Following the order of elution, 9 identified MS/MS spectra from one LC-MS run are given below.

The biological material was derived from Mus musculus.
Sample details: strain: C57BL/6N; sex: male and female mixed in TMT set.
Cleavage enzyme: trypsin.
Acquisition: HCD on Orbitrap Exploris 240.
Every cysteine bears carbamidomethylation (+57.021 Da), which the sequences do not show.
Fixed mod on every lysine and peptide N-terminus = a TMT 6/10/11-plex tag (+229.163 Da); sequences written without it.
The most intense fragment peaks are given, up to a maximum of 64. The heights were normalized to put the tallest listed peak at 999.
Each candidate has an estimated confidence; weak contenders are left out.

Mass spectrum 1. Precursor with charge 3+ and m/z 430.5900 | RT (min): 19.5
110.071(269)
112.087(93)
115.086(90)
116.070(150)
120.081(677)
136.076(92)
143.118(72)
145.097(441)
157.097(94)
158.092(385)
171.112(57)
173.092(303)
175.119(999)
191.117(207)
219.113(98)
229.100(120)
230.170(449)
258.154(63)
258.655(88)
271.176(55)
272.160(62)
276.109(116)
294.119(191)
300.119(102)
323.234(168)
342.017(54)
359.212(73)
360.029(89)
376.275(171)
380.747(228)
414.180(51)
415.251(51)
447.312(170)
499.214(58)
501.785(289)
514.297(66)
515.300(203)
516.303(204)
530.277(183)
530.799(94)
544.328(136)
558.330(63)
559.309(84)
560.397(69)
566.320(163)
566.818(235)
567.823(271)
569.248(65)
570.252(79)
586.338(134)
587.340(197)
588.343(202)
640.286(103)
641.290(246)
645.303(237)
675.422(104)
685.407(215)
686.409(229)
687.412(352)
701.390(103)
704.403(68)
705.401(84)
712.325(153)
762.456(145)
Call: GQDDKIR
Est. probability: 98%
Modifications: only the fixed ones
Chemical formula: C49[13C]8H98N14[15N]2O17
Monoisotopic mass: 1288.7505 Da
Fragment matches:
m/z 175.12: y1
m/z 323.23: y3++
m/z 380.75: y4++
m/z 415.25: b2
m/z 530.28: b3
m/z 645.30: b4
m/z 501.79: b5++
m/z 558.33: b6++
m/z 158.09: y1-NH3
m/z 271.18: y2-NH3
m/z 112.09: immonium R-NH3
m/z 230.17: tag ion

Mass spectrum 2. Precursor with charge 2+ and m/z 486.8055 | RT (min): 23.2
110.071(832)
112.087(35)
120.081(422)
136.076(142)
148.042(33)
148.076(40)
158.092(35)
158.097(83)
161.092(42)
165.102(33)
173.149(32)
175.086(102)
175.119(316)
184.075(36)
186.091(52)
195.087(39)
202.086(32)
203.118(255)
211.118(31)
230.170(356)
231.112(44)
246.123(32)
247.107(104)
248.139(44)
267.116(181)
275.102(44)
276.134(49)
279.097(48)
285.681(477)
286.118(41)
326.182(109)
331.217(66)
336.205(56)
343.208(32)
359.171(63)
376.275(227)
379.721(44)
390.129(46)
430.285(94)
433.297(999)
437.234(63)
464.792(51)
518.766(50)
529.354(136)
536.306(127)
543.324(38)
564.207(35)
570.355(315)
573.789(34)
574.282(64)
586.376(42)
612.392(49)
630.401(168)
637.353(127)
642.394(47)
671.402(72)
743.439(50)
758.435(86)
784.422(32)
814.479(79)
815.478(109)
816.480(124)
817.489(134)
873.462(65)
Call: TVVTPAR
Est. probability: 90%
Modifications: only the fixed ones
Chemical formula: C40[13C]4H78N11[15N]O12
Monoisotopic mass: 971.5967 Da
Fragment matches:
m/z 175.12: y1
m/z 343.21: y3
m/z 543.32: y5
m/z 642.39: y6
m/z 331.22: b1
m/z 430.29: b2
m/z 529.35: b3
m/z 630.40: b4
m/z 158.09: y1-NH3
m/z 326.18: y3-NH3
m/z 612.39: b4-H2O
m/z 112.09: immonium R-NH3
m/z 230.17: tag ion

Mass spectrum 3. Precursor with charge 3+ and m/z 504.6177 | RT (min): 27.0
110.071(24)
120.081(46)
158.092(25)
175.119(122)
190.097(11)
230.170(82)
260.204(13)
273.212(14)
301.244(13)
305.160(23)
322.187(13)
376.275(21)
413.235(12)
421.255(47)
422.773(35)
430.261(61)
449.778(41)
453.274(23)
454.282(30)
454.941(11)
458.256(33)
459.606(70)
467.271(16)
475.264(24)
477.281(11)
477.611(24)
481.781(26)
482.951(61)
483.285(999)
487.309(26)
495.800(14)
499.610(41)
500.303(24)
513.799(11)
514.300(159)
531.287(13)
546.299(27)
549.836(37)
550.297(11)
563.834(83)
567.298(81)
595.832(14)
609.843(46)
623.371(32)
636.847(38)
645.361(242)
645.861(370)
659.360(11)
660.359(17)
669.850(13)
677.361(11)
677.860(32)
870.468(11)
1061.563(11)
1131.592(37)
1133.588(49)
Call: GGNM(+15.99)KEVFR
Est. probability: 90%
Modifications: oxidation on M4
Chemical formula: C60[13C]8H112N16[15N]2O18S
Monoisotopic mass: 1510.8332 Da
Fragment matches:
m/z 175.12: y1
m/z 322.19: y2
m/z 421.26: y3
m/z 550.30: y4
m/z 454.28: y5++
m/z 458.26: b3
m/z 481.78: b5++
m/z 546.30: b6++
m/z 595.83: b7++
m/z 158.09: y1-NH3
m/z 305.16: y2-NH3
m/z 660.36: b8-H2O++
m/z 430.26: a3
m/z 483.29: p-CH4SO+++
m/z 120.08: immonium F
m/z 230.17: tag ion

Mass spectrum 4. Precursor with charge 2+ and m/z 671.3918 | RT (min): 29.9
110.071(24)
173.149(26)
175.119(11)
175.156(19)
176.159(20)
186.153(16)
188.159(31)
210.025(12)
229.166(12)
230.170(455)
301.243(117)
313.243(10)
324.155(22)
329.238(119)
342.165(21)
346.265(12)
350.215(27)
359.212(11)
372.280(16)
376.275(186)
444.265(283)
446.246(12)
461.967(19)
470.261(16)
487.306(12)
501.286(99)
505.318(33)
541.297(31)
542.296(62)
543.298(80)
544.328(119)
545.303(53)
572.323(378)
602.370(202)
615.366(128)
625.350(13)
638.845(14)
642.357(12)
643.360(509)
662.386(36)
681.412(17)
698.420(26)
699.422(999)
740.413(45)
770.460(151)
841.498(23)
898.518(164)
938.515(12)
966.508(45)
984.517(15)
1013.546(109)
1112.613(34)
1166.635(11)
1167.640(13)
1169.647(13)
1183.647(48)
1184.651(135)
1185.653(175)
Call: VDGAAPPEK
Est. probability: 99%
Modifications: only the fixed ones
Chemical formula: C54[13C]8H102N12[15N]2O18
Monoisotopic mass: 1340.7706 Da
Fragment matches:
m/z 376.28: y1
m/z 505.32: y2
m/z 602.37: y3
m/z 699.42: y4
m/z 350.22: y4++
m/z 770.46: y5
m/z 841.50: y6
m/z 898.52: y7
m/z 1013.55: y8
m/z 329.24: b1
m/z 444.27: b2
m/z 501.29: b3
m/z 572.32: b4
m/z 643.36: b5
m/z 740.41: b6
m/z 966.51: b8
m/z 487.31: y2-H2O
m/z 681.41: y4-H2O
m/z 625.35: b5-H2O
m/z 301.24: a1
m/z 544.33: a4
m/z 615.37: a5
m/z 938.52: a8
m/z 662.39: p-H2O++
m/z 324.16: int PPE
m/z 230.17: tag ion

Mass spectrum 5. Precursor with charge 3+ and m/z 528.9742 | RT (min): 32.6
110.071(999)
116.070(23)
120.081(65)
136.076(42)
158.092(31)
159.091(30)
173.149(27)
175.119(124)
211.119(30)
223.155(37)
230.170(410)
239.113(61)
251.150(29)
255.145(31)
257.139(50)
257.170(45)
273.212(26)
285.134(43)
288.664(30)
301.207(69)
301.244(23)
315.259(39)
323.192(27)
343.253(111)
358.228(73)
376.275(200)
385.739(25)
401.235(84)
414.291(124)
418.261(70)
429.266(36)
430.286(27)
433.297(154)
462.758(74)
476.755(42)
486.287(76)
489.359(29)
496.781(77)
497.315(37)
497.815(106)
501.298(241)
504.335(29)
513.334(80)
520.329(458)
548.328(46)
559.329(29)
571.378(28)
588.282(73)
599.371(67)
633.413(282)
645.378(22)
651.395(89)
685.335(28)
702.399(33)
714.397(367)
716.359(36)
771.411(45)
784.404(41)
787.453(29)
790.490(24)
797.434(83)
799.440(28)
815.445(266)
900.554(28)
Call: QAGLDTHLSGK
Est. probability: 99%
Modifications: only the fixed ones
Chemical formula: C63[13C]8H119N17[15N]2O21
Monoisotopic mass: 1583.9037 Da
Fragment matches:
m/z 376.28: y1
m/z 433.30: y2
m/z 520.33: y3
m/z 633.41: y4
m/z 385.74: y5++
m/z 358.23: b1
m/z 429.27: b2
m/z 486.29: b3
m/z 599.37: b4
m/z 714.40: b5
m/z 815.45: b6
m/z 476.76: b7++
m/z 797.43: b6-H2O
m/z 571.38: a4
m/z 787.45: a6
m/z 211.12: int TH-CO
m/z 223.16: int HL-CO
m/z 239.11: int TH
m/z 251.15: int HL
m/z 110.07: immonium H
m/z 230.17: tag ion

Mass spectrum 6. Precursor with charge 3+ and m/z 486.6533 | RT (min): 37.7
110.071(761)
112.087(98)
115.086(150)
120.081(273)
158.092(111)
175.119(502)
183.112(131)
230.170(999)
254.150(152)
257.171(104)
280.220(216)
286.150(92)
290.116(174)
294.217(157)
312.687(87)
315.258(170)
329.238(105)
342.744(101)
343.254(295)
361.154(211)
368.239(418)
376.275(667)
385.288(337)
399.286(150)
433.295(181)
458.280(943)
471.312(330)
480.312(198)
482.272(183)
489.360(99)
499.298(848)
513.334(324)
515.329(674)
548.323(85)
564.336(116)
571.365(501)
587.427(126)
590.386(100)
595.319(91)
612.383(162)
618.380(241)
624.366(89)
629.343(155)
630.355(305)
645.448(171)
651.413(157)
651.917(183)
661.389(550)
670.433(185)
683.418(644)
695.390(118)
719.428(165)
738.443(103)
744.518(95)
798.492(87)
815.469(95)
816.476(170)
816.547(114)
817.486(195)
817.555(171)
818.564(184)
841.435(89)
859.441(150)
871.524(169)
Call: KPIPGMK
Est. probability: 90%
Modifications: only the fixed ones
Chemical formula: C59[13C]12H123N12[15N]3O14S
Monoisotopic mass: 1456.9408 Da
Fragment matches:
m/z 376.28: y1
m/z 564.34: y3
m/z 661.39: y4
m/z 871.52: y6
m/z 587.43: b1
m/z 294.22: b1++
m/z 342.74: b2++
m/z 399.29: b3++
m/z 230.17: tag ion

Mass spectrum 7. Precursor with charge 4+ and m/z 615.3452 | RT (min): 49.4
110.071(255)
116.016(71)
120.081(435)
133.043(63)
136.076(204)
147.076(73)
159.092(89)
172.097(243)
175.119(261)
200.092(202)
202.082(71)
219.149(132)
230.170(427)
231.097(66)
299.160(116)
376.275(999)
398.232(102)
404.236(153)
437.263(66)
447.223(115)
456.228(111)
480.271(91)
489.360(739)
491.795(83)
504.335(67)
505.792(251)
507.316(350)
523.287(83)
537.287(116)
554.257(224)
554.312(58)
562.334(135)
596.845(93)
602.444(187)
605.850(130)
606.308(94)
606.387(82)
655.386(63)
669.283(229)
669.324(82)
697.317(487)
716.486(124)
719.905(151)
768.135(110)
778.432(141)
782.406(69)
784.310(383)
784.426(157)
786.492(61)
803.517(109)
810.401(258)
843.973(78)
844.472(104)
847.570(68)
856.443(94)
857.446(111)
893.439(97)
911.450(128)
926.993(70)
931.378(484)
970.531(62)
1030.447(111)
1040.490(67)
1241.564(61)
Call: NKDGHISVEELGDVMK
Est. probability: 99%
Modifications: only the fixed ones
Chemical formula: C98[13C]12H183N24[15N]3O33S
Monoisotopic mass: 2457.3506 Da
Fragment matches:
m/z 376.28: y1
m/z 507.32: y2
m/z 606.39: y3
m/z 778.43: y5
m/z 437.26: b4++
m/z 505.79: b5++
m/z 562.33: b6++
m/z 605.85: b7++
m/z 404.24: b7+++
m/z 655.39: b8++
m/z 719.91: b9++
m/z 480.27: b9+++
m/z 784.43: b10++
m/z 523.29: b10+++
m/z 926.99: b13++
m/z 596.85: b7-H2O++
m/z 110.07: immonium H
m/z 230.17: tag ion
Probably co-isolated: YSGCLTESNLIK (3+, m/z 615.01): y2 489.36, b3 537.29, y3 602.44, b4 697.32, y4 716.49, y5 803.52, b5 810.40, b6 911.45, b7 1040.49, b9 1241.56

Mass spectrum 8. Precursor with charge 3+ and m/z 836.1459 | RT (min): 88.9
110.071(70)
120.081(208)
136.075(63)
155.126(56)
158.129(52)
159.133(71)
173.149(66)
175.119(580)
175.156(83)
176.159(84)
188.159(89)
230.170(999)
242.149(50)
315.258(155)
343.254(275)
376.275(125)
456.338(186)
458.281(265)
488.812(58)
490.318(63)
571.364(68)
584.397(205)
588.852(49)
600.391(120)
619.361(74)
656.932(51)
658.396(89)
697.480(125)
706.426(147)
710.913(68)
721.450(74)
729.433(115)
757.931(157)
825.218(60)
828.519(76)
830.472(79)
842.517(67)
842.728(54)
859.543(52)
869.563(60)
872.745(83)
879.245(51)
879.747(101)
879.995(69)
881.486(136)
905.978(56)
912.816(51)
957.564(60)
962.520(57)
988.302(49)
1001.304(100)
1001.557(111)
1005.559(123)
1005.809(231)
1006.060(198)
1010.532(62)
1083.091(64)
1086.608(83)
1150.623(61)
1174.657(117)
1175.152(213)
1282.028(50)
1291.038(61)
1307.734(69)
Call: LIQLMEEIMAEKENK
Est. probability: 99%
Modifications: only the fixed ones
Chemical formula: C102[13C]12H195N22[15N]3O32S2
Monoisotopic mass: 2505.4155 Da
Fragment matches:
m/z 376.28: y1
m/z 490.32: y2
m/z 619.36: y3
m/z 488.81: y4++
m/z 588.85: y6++
m/z 1307.73: y7
m/z 710.91: y8++
m/z 343.25: b1
m/z 456.34: b2
m/z 584.40: b3
m/z 697.48: b4
m/z 828.52: b5
m/z 957.56: b6
m/z 1086.61: b7
m/z 315.26: a1
m/z 830.47: p-NH3+++
m/z 230.17: tag ion

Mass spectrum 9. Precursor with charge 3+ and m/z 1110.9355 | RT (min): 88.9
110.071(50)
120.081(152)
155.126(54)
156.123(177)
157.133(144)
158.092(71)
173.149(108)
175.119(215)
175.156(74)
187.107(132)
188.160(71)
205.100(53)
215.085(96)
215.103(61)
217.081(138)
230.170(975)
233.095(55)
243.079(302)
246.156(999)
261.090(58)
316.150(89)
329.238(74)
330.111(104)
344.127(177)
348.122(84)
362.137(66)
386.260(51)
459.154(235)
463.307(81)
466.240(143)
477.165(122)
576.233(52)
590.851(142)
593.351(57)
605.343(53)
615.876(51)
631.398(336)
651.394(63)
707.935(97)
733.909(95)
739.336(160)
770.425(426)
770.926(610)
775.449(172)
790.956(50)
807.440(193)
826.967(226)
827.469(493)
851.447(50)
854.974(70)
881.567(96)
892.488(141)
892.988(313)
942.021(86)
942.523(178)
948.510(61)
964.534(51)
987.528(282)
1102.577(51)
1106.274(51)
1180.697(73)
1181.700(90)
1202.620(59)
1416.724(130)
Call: FFKPAMPFDLMVFVTNPDGSPASK
Est. probability: 90%
Modifications: only the fixed ones
Chemical formula: C148[13C]12H243N30[15N]3O39S2
Monoisotopic mass: 3329.7801 Da
Fragment matches:
m/z 463.31: y2
m/z 631.40: y4
m/z 775.45: y6
m/z 987.53: y8
m/z 1202.62: y10
m/z 881.57: b3
m/z 1180.70: b6
m/z 590.85: b6++
m/z 770.43: b9++
m/z 826.97: b10++
m/z 892.49: b11++
m/z 942.02: b12++
m/z 120.08: immonium F
m/z 230.17: tag ion
m/z 770.93: b9++ 13C
m/z 942.52: b12++ 13C
m/z 1181.70: b6 13C